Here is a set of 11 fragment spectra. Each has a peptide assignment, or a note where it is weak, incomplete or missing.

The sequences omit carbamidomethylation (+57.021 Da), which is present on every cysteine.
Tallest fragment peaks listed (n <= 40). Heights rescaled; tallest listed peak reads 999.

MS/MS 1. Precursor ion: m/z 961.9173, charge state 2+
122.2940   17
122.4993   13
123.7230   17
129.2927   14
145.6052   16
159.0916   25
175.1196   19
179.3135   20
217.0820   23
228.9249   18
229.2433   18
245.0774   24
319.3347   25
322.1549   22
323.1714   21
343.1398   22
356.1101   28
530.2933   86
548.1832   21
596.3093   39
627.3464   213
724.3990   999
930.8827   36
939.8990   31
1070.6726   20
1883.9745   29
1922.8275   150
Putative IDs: unassigned

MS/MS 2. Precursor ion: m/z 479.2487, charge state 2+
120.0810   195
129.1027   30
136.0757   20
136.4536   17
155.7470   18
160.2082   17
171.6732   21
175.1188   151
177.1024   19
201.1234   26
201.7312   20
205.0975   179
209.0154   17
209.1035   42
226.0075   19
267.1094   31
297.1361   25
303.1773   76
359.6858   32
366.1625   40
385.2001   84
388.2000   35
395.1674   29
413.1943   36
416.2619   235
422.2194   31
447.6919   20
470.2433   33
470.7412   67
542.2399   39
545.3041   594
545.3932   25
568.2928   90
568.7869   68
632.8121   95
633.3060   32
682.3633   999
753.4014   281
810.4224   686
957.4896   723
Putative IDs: unidentified

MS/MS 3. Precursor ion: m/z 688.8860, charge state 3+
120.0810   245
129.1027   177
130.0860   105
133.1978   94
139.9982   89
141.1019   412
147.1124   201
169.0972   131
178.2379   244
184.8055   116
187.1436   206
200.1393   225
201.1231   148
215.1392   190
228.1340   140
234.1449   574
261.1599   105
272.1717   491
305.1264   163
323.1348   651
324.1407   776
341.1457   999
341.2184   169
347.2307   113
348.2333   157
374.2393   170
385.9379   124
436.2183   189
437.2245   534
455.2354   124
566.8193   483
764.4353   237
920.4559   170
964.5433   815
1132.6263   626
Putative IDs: unassigned

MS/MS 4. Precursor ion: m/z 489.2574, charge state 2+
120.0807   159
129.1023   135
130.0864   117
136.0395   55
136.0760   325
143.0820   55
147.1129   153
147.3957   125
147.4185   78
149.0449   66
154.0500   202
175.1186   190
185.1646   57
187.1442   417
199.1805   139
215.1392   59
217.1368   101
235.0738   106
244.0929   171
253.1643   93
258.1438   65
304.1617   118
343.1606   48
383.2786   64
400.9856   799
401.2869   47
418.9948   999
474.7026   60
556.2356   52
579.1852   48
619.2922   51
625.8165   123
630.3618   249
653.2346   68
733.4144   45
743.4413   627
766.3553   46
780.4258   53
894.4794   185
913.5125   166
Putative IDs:
1. SM(ox)LNDLIR - 0.65
Marked peaks:
mz,ion
743.4413,y6
630.3618,y5
175.1186,y1
235.0738,b2
383.2786,y3-H2O
401.2869,y3

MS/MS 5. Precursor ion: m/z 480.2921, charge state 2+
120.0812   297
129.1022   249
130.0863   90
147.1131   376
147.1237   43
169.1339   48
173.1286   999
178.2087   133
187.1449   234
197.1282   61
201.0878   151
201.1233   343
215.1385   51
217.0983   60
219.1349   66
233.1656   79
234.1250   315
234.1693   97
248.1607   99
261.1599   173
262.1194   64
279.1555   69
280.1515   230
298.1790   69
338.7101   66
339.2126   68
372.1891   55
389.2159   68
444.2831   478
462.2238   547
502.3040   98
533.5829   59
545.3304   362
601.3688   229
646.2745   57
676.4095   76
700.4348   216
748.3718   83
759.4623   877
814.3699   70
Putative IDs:
1. SLTITPVTK - 0.85
Theoretical neutral mass: 958.5699 Da
Marked peaks:
mz,ion
173.1286,a2
759.4623,y7
444.2831,y4
147.1131,y1
545.3304,y5
201.1233,b2
129.1022,y1-H2O
187.1449,int(LT-CO)
248.1607,y2
130.0863,y1-NH3
298.1790,int(TPV)
197.1282,int(PV)
215.1385,int(LT)
169.1339,int(PV-CO)

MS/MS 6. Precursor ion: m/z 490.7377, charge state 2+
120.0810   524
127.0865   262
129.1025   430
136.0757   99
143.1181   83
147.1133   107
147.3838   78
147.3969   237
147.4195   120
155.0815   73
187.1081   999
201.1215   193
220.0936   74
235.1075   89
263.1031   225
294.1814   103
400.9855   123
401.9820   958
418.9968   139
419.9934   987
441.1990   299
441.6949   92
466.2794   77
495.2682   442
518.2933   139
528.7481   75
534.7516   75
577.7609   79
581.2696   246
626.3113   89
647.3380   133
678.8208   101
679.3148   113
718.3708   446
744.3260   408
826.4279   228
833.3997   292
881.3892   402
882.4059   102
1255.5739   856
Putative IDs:
1. FDAELETR - 0.85
Theoretical neutral mass: 979.4611 Da
Marked peaks:
mz,ion
120.0810,immonium F
718.3708,y6
833.3997,y7
263.1031,b2
518.2933,y4
647.3380,y5
235.1075,a2

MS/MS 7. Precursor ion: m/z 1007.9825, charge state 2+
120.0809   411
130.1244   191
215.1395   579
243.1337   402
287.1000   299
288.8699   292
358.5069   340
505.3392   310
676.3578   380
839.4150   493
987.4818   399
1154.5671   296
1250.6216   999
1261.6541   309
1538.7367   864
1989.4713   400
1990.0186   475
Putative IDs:
1. ELFSSNSPNSIYSEALEK - 0.90
Theoretical neutral mass: 2013.9531 Da
Marked peaks:
mz,ion
1250.6216,y11
1538.7367,y14
215.1395,a2
839.4150,y7
120.0809,immonium F
243.1337,b2
676.3578,y6

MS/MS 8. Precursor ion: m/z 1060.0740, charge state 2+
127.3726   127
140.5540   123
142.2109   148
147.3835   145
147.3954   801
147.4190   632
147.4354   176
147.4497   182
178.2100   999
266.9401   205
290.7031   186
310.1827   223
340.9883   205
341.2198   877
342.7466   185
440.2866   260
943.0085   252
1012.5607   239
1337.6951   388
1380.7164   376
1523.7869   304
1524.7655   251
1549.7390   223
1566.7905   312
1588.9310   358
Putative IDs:
1. LLNVIDTMLMTCPVSKRK - 0.60
Marked peaks:
mz,ion
341.2198,b3
1566.7905,y13
440.2866,b4
1549.7390,y13-NH3

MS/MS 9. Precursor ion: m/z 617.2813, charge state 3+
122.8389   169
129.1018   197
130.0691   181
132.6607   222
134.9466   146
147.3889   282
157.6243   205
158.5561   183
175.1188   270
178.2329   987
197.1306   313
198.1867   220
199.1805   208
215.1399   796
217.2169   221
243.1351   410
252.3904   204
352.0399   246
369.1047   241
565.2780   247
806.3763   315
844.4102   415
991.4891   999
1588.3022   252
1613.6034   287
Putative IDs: no peptide assigned

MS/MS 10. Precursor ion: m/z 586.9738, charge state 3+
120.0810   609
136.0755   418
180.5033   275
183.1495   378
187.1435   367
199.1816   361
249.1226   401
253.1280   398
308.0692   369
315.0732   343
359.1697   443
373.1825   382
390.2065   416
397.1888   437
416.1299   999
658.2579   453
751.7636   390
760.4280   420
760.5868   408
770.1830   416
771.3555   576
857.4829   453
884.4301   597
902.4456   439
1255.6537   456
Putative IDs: no peptide assigned

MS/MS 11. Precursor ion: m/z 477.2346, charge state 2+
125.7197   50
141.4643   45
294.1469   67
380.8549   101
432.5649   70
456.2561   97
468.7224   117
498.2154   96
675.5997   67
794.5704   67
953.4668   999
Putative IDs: none found

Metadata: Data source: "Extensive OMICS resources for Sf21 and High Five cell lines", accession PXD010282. Species listed for the study: Spodoptera frugiperda and Trichoplusia ni. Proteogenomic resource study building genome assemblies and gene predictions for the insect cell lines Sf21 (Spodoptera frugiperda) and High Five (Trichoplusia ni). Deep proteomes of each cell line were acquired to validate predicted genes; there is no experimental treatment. The proteins were cleaved with trypsin. Peaks come from MaxQuant's processed lists, in which most multiply charged fragments are given as 1+.